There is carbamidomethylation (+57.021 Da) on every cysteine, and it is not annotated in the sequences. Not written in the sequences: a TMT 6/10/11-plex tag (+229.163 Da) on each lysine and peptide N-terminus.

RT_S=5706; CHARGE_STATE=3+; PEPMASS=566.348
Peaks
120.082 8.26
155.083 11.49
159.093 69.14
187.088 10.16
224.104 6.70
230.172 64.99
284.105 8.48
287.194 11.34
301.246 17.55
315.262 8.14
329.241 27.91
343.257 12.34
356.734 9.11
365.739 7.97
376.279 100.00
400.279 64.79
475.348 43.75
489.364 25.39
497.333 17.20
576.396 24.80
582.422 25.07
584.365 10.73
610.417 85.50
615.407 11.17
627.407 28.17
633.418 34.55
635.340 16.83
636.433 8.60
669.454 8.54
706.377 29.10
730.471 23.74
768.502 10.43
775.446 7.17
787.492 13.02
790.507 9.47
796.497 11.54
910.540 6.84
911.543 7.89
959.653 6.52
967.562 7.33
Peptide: VAPLWNGPGTVK
Conf.: 0.99
Runners-up: -
Modified residues: only the fixed ones; Molecular formula: C74[13C]8H131N17[15N]2O19; Theoretical neutral mass: 1696.0078 Da; Intensity explained: 76%; Residues the ladder does not order: none
Assigned peaks: 376.279 y(1) +K, 475.348 y(2) +V, 576.396 y(3) +T, 633.418 y(4) +G, 730.471 y(5) +P, 365.739 y(5)++, 787.492 y(6) +G, 329.241 b(1) +V, 400.279 b(2) +A, 497.333 b(3) +P, 610.417 b(4) +L, 796.497 b(5) +W, 910.540 b(6) +N, 967.562 b(7) +G, 615.407 y(4)-H2O, 356.734 y(5)-H2O++, 301.246 a(1), 582.422 a(4), 768.502 a(5), 155.083 GP internal, 159.093 W immonium, 230.172 cleaved tag, 911.543 b(6) M+1

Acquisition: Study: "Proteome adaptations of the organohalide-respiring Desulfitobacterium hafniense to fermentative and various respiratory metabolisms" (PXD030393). The sample was obtained from Desulfitobacterium hafniense DCB-2. Sample conditions: strain: DCB-2; material: cells; extract: OFF-Gel peptide fraction; fraction: 12. Proteolysis was carried out with trypsin. Instrument and fragmentation method: Orbitrap Fusion Lumos, HCD.